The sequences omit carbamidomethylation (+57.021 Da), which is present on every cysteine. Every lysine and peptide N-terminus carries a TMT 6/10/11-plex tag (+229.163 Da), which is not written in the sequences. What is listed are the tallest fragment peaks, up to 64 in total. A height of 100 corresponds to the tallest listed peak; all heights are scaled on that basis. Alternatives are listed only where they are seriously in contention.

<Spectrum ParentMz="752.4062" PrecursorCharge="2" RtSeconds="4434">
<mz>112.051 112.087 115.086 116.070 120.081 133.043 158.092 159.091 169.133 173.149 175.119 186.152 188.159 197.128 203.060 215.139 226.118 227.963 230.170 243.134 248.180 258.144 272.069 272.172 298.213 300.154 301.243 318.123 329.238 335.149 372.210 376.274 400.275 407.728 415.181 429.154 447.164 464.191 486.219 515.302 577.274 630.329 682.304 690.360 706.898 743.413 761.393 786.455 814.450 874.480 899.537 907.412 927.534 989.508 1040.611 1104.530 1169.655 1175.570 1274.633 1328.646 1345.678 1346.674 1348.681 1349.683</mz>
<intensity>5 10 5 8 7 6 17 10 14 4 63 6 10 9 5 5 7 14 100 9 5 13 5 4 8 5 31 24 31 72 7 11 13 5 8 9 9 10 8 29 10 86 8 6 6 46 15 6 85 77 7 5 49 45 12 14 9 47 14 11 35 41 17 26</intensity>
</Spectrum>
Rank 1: VADDIALLECR (prob. 99%)
Chemical formula: C61[13C]4H111N16[15N]O21S
Theoretical neutral mass: 1502.7966 Da
Mass error: +0.8 ppm
Explained intensity: 74%
Cleavages seen: 10 of 10
Measured neutral mass: 1502.798 Da
Order not shown by the fragments: none
Interpreted peaks: tag ion (230.170), b4 (630.329), b6 (814.450), y7 (874.480), y2 (335.149), y1 (175.119), b7 (927.534), y10 (1175.570), b5 (743.413), y8 (989.508), b1 (329.238), a1 (301.243), b3 (515.302), y2-NH3 (318.123), y1-NH3 (158.092), y6 (761.393), y9 (1104.530), b2 (400.275), b8 (1040.611), immonium R-NH3 (112.087), y4 (577.274), y3 (464.191), b9 (1169.655), y3-NH3 (447.164), internal LE (243.134), internal ADDI (415.181), internal IAL (298.213), a7 (899.537), a6 (786.455), y5 (690.360), immonium C(cam) (133.043), internal DIA (300.154), internal LE-CO (215.139)

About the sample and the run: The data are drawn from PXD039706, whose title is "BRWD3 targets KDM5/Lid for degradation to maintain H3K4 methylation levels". Biological source: Drosophila melanogaster. Recorded for this sample: material: embryos; time: 18-24 h after egg laying; extract: anti-HA immunoprecipitation; mixed conditions: BRWD3-HA IP and Oregon-R control IP, 3 replicates each. Digested with trypsin. Instrument = Orbitrap Fusion; fragmentation = HCD.